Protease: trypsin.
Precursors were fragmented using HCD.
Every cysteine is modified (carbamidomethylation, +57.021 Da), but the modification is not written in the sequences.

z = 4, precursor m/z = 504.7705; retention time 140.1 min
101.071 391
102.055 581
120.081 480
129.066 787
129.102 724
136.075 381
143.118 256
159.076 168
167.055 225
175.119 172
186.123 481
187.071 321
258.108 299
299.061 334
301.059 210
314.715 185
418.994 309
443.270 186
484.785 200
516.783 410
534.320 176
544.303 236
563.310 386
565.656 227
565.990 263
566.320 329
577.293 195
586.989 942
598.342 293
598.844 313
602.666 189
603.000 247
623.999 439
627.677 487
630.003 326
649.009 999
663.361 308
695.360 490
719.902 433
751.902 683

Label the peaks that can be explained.
y(1) +R = 175.119; y(5)(2+) = 314.715; y(7)(2+) +QE = 443.270; y(8)(2+) +M[Oxidation] = 516.783; y(9)(2+) +V = 566.320; y(11)(2+) +EE = 695.360; y(12)(2+) +L = 751.902; y(13)(3+) +K = 544.303; y(14)(3+) +G = 563.310; y(15)(3+) +A = 586.989; y(16)(3+) +E = 630.003; y(17)(3+) +G = 649.009; b(2) +AG = 129.066; b(3) +E = 258.108; y(8)-CH4SO(2+) = 484.785; y(9)-CH4SO(2+) = 534.320; y(11)-CH4SO(2+) = 663.361; y(12)-CH4SO(2+) = 719.902; a(2) = 101.071; internal GE-CO = 159.076; internal GK = 186.123; internal GE = 187.071; immonium E = 102.055

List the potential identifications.
1. AGEAGKLEEVM[Oxidation]QELRALR	confident, 99%

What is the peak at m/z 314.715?
The identity of the m/z 314.715 peak is y(5)(2+): the last 5 residues (LRALR), charge 2+.

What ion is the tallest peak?
The peak at m/z 649.009 is assigned to y(17)(3+), which represents the last 17 residues (GEAGKLEEVMQELRALR), charge 3+.